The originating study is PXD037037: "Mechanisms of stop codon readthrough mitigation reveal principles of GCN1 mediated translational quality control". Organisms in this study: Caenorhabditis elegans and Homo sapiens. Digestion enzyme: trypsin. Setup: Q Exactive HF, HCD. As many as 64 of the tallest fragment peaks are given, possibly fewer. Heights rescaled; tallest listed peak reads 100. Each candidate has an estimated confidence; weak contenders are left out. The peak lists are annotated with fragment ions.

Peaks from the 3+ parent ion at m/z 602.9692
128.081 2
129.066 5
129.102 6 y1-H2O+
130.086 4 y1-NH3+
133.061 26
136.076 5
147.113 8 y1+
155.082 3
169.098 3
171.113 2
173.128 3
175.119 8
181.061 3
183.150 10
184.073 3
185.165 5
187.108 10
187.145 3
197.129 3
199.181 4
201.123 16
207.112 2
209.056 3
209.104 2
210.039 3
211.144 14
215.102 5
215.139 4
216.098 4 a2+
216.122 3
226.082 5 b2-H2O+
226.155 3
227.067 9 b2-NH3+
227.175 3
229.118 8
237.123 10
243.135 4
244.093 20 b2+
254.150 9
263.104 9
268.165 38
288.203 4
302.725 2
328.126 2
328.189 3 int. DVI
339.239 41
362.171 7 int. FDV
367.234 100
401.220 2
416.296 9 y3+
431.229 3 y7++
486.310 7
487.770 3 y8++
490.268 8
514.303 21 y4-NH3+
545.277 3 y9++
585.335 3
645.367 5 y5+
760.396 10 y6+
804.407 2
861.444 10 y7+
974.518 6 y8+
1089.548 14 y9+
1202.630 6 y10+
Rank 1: DQFDVIDLTDNDIRK - 0.99
Error: +3.4 ppm
Protein: Probable U2 small nuclear ribonucleoprotein A' (mog-2, Q9BLB6)
Species: Caenorhabditis elegans